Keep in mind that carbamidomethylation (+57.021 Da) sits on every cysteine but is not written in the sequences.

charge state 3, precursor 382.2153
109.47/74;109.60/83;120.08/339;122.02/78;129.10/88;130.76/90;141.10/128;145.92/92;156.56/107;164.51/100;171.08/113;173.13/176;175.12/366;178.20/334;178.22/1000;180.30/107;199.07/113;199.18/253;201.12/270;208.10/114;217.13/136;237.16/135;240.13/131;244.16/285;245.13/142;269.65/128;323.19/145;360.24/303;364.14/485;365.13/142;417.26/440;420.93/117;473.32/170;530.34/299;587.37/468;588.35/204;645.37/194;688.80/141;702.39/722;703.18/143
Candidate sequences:
  ESLIDGIK(gg)R: weak
  ESILDGLK(gg)R: weak
The sequence fits with Ile and with Leu.
Peak identities, assuming the first: 175.12 [y(1)] | 199.07 [b(2)-18] | 417.26 [y(2)] | 530.34 [y(3)] | 587.37 [y(4)] | 702.39 [y(5)]

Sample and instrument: Species: Homo sapiens. The sample: strain: HEK293T; material: cells; genotype: mysterin RING finger mutant (H4014N) overexpression; extract: K-ε-GG ubiquitin remnant peptide enrichment. For digestion, trypsin was used. The spectra come from Orbitrap Fusion Lumos, and fragmentation was by HCD.